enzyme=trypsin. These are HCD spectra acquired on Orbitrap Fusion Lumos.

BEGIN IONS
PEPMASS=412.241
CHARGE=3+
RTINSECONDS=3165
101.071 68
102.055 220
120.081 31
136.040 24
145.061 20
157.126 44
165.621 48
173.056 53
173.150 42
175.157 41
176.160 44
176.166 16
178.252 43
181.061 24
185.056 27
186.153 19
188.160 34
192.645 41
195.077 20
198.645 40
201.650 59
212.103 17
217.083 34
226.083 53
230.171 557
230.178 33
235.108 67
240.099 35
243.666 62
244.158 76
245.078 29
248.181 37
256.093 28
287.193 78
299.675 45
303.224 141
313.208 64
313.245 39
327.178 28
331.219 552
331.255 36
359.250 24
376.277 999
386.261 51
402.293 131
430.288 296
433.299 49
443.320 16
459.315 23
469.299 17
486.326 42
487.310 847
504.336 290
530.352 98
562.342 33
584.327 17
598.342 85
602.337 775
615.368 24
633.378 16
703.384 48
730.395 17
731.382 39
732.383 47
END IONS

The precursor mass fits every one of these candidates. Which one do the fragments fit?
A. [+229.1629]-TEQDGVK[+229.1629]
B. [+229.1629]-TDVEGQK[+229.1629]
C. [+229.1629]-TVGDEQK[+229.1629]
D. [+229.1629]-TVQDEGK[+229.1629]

Select C ([+229.1629]-TVGDEQK[+229.1629]). Ion matches (b and y): 2 for A, 4 for B, 8 for C and 5 for D.

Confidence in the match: near certain
Marked peaks: 101.071 immonium Q, 102.055 immonium E, 145.061 int(GD-CO), 173.056 int(GD), 217.083 int(DE-CO), 230.171 whole tag, 244.158 y2-NH3++, 245.078 int(DE), 303.224 a1+, 331.219 b1+, 359.250 y1-NH3+, 376.277 y1+, 402.293 a2+, 430.288 b2+, 459.315 a3+, 469.299 b3-H2O+, 486.326 y2-H2O+, 487.310 b3+, 504.336 y2+, 584.327 b4-H2O+, 602.337 b4+, 615.368 y3-H2O+, 633.378 y3+, 703.384 a5+, 730.395 y4-H2O+, 731.382 b5+